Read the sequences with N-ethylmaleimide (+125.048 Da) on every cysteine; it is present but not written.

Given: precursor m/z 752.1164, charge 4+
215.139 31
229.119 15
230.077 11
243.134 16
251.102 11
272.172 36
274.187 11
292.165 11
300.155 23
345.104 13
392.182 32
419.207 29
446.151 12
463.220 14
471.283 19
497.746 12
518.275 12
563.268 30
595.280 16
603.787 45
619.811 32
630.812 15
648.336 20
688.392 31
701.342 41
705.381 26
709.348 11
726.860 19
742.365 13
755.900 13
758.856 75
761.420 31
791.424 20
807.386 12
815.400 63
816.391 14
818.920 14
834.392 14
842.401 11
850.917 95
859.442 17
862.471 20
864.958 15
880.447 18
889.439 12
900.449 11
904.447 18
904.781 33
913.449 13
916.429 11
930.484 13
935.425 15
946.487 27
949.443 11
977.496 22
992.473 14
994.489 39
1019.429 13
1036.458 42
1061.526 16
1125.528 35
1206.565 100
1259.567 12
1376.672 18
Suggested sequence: AVYKGELTDNDVAIDYLMNQPHVM[Oxidation]PR (confidence 99%)
Mods: oxidation on M24
Molecular formula: C131H205N35O42S2
Precursor mass error: -1.9 ppm
Intensity explained: 70%
Bonds covered: 16 of 25
Residues whose order the peaks leave open: A1-E6, N10-D11, Q20-H22, P25-R26
Labelled peaks: 215.139 is LT internal; 229.119 is ID internal; 230.077 is DN internal; 243.134 is EL internal; 272.172 is y(2); 292.165 is YK internal; 300.155 is GEL internal; 345.104 is DND internal; 392.182 is IDY internal; 419.207 is y(3); 446.151 is TDND internal; 463.220 is AIDY internal; 497.746 is y(8)(2+); 518.275 is y(4); 563.268 is y(9)(2+); 603.787 is b(11)(2+); 619.811 is y(10)(2+); 648.336 is b(6); 688.392 is y(6)-64; 701.342 is y(11)(2+); 726.860 is y(12)-64(2+); 758.856 is y(12)(2+); 761.420 is b(7); 815.400 is y(13)(2+); 818.920 is y(14)-64(2+); 842.401 is y(14)-17(2+); 850.917 is y(14)(2+); 862.471 is b(8); 880.447 is y(7); 900.449 is y(15)(2+); 949.443 is y(16)-17(2+); 977.496 is b(9); 994.489 is y(8); 1061.526 is y(9)-64; 1125.528 is y(9); 1206.565 is b(11); 1376.672 is b(13)

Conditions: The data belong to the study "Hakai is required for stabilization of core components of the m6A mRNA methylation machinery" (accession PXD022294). The sample material stems from Drosophila melanogaster. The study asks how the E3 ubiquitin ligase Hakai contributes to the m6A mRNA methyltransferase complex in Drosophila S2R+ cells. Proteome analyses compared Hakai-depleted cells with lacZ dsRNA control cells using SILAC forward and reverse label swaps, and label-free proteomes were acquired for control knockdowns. Experimental condition: strain: S2R+; material: cells; genotype: control knockdown (lacZ dsRNA). Protein digestion was performed with trypsin. Tandem mass spectra were obtained on Q Exactive Plus by means of HCD fragmentation.